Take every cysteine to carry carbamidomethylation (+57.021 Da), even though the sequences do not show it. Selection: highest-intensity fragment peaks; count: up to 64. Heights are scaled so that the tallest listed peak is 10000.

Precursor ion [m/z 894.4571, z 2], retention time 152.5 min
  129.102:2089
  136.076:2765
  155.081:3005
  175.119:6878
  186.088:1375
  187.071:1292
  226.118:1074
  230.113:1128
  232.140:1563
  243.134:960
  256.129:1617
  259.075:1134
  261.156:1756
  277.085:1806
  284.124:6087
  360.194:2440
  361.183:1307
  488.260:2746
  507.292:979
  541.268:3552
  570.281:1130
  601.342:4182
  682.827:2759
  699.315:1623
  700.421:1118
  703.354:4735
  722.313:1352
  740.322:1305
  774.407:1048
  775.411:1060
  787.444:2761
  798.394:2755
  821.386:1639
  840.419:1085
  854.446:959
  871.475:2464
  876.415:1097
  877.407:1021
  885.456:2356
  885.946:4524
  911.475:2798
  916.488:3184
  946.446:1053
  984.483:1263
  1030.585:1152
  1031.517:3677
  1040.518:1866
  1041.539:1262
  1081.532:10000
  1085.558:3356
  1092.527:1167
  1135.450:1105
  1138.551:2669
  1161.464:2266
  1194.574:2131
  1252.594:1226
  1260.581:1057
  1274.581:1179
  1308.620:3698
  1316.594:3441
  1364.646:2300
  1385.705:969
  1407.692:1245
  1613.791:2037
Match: RGFNIDSLAVGPAEADR, 0.90
Chemical formula: C76H122N24O26; Calculated monoisotopic mass: 1786.8962 Da; Mass error: +1.9 ppm; Matched intensity: 18%; Bonds covered: 3 of 16; Observed mass: 1786.900 Da
Fragment annotation: 175.119 y1 | 703.354 b6 | 885.946 prec-NH3++ | 1085.558 y11 | 798.394 b16-H2O++ | 1613.791 b16 | 361.183 y3

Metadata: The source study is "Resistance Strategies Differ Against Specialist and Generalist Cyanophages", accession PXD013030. Conditions of this sample: organism: Synechococcus; treatment: cyanophage infection. Proteins were subjected to digestion with trypsin. Run on Q Exactive, fragmented with HCD.